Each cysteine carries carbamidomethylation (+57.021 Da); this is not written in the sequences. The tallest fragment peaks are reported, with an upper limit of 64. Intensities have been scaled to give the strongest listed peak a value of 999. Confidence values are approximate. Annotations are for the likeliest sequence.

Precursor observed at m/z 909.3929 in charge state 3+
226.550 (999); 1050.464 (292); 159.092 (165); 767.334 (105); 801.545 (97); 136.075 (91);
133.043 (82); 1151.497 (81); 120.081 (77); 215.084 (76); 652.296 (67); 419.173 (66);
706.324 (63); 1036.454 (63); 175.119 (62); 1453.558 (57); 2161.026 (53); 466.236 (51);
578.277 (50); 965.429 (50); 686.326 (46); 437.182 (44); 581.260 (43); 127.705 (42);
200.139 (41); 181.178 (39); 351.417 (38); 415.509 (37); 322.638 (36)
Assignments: 120.081 -> imm. F, 133.043 -> imm. C(cam), 136.075 -> imm. Y, 159.092 -> imm. W, 175.119 -> y1, 419.173 -> b3-H2O, 437.182 -> b3, 466.236 -> y3, 581.260 -> y4, 652.296 -> y5, 767.334 -> y6, 1050.464 -> y8, 1453.558 -> y12
Likeliest peptide: YSWIPSTFAGYGDACPWDADYQR (fairly high)
PTMs: only the fixed ones | Precursor mass error: +0.9 ppm | Matched intensity: 40% | Measured neutral mass: 2725.157 Da

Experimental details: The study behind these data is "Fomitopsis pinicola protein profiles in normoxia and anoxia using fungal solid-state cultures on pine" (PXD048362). Sample from Fomitopsis pinicola. The peptides come from proteins digested with trypsin. The experiment used Orbitrap Exploris 480 as its mass spectrometer.